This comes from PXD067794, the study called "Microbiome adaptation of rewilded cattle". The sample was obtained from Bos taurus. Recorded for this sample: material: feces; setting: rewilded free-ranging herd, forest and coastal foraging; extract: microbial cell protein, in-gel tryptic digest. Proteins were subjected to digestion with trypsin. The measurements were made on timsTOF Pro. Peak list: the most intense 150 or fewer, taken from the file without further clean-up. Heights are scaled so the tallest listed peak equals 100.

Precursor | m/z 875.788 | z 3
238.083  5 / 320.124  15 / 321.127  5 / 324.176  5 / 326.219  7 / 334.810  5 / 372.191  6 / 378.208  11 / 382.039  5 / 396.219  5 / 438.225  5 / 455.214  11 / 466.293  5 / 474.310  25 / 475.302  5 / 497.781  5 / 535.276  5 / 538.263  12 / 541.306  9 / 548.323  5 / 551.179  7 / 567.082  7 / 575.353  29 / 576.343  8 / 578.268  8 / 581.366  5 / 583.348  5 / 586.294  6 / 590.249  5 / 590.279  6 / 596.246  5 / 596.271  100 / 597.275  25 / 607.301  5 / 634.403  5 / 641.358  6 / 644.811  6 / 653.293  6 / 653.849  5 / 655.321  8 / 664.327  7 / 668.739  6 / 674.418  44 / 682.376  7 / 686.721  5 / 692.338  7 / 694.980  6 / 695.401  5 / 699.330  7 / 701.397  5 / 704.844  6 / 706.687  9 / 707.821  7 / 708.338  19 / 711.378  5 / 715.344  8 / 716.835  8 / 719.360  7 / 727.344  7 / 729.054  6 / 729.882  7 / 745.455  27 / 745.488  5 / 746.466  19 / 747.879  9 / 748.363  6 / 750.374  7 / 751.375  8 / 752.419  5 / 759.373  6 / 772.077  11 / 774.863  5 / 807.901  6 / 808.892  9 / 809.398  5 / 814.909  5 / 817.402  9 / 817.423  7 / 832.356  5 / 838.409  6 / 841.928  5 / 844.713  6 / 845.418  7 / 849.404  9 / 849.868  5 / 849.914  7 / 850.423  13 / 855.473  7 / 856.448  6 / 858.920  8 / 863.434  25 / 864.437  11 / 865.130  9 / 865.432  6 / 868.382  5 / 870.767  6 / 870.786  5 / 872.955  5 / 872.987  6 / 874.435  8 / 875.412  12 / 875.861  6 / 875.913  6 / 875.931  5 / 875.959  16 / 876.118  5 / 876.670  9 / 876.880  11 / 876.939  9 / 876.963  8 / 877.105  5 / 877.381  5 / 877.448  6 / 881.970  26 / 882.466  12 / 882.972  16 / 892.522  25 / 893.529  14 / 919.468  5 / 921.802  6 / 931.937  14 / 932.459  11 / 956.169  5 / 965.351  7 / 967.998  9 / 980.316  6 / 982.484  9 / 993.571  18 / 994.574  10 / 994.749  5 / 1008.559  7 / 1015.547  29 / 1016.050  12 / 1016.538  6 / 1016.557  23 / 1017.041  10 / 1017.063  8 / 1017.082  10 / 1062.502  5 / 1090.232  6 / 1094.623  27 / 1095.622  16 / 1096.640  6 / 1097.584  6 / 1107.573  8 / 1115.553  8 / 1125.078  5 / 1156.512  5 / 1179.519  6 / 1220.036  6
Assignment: YLTW(diox)GPLPEAGQSVTTFAVTSVLR - 40%
Neutral mass: 2624.342 Da
Fragment matches:
mz,ion
378.208,b3
474.310,y4
575.353,y5
578.268,b4-H2O
596.271,b4
597.275,b4 13C
653.293,b5
674.418,y6
745.455,y7
845.418,b7-H2O
863.434,b7
864.437,b7 13C
872.955,y17-H2O^2
881.970,y17^2
882.466,y17^2 13C
882.972,y17^2 13C2
892.522,y8
893.529,y8 13C
993.571,y9
994.574,y9 13C
1015.547,y20^2
1016.050,y20^2 13C
1016.557,y20^2 13C2
1017.063,y20^2 13C3
1094.623,y10
1095.622,y10 13C